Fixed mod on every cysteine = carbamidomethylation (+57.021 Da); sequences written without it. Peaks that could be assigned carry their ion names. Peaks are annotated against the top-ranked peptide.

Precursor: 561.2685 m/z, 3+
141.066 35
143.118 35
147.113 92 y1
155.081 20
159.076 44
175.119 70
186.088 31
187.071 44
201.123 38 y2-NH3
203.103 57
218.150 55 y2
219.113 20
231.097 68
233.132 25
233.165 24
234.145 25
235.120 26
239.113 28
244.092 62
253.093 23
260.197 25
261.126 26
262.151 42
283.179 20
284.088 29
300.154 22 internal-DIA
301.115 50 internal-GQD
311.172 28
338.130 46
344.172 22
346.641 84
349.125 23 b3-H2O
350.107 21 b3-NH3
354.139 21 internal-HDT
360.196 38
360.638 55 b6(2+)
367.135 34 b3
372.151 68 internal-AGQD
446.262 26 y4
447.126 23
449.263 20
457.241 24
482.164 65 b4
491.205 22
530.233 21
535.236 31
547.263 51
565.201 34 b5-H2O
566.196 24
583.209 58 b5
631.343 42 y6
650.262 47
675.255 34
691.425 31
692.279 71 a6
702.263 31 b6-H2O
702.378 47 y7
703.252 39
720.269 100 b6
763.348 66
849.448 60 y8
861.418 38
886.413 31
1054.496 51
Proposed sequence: DNHDTHIFAGQDIAK (almost certain)
Monoisotopic mass: 1680.7856 Da | Error: -1.1 ppm | Intensity explained: 39% | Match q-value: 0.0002 | Species: Madurella mycetomatis | Termini: one end was not made by the enzyme

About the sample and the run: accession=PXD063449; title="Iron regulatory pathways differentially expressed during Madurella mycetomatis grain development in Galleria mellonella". Taxon: Madurella mycetomatis. Mycelia grown 7 days in iron-deplete medium, ground in liquid nitrogen, SDS lysis, FASP tryptic digest; 250 ng peptides on Dionex RSLCnano with Q Exactive, 2 h 13 min gradient, Top15 DDA; Proteome Discoverer search. Conditions of this sample: strain: MM55; material: mycelia; treatment: iron limitation; time: 7 days; medium: iron-deplete yeast nitrogen base with glucose and glutamine, pH 6.5; extract: SDS lysate, FASP tryptic digest. The proteins were cleaved with trypsin. Spectra from Q Exactive, fragmentation method HCD.